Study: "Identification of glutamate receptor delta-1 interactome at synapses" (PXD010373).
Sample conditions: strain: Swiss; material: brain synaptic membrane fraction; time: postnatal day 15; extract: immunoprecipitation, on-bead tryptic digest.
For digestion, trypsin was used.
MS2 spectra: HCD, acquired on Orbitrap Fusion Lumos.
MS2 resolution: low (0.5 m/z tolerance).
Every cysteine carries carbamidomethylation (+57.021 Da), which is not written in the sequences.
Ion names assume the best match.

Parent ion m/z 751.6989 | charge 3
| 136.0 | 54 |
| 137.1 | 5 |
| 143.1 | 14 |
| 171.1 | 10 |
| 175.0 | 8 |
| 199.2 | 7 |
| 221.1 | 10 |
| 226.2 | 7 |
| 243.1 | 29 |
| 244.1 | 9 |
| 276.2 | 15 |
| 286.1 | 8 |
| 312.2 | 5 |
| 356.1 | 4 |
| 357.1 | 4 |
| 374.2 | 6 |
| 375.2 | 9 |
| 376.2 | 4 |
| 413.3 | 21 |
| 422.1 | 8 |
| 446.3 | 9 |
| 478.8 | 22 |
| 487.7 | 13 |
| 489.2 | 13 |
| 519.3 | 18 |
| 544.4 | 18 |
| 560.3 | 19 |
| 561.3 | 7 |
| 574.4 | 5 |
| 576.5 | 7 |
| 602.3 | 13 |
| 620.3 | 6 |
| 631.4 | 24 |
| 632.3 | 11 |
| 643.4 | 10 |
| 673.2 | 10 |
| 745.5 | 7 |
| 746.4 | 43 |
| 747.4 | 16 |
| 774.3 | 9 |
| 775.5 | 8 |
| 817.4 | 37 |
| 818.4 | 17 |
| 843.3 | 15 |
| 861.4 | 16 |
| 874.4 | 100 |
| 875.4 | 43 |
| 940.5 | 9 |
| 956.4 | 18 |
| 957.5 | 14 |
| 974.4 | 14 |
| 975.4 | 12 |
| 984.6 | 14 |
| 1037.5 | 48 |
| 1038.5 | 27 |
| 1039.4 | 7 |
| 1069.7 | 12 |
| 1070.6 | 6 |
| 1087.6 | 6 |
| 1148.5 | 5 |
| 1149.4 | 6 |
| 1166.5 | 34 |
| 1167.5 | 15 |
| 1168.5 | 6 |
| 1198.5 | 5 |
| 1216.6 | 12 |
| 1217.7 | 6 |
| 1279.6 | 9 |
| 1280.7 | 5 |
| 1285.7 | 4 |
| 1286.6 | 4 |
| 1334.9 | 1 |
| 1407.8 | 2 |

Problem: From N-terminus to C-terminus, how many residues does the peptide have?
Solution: A total of 21 residues.

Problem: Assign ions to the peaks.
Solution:
* 136.0 = immonium Y
* 175.0 = y(1)
* 226.2 = b(2)-NH3
* 243.1 = b(2)
* 276.2 = y(2)
* 356.1 = b(3)-H2O
* 374.2 = b(3)
* 375.2 = y(3)
* 446.3 = y(4)
* 487.7 = b(9)^2
* 489.2 = b(4)
* 519.3 = y(10)^2
* 544.4 = b(10)^2
* 560.3 = y(5)
* 561.3 = y(5) 13C
* 602.3 = b(5)
* 631.4 = y(6)
* 632.3 = y(6) 13C
* 673.2 = b(6)
* 745.5 = b(14)-H2O^2
* 746.4 = y(7)
* 747.4 = y(7) 13C
* 774.3 = b(7)
* 817.4 = y(8)
* 818.4 = y(8) 13C
* 843.3 = b(8)-H2O
* 861.4 = b(8)
* 874.4 = y(9)
* 875.4 = y(9) 13C
* 940.5 = y(18)^2
* 956.4 = b(9)-H2O
* 974.4 = b(9)
* 1037.5 = y(10)
* 1038.5 = y(10) 13C
* 1087.6 = b(10)
* 1148.5 = y(11)-H2O
* 1149.4 = y(11)-NH3
* 1166.5 = y(11)
* 1167.5 = y(11) 13C
* 1198.5 = b(11)-H2O
* 1216.6 = b(11)
* 1217.7 = b(11) 13C
* 1279.6 = y(12)
* 1280.7 = y(12) 13C

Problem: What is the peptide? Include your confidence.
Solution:
1. NQMDIATSLLEYGADANAVTR - 99%

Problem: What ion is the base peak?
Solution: Assignment for m/z 874.4: y(9), i.e. the last 9 residues (GADANAVTR), charge 1+.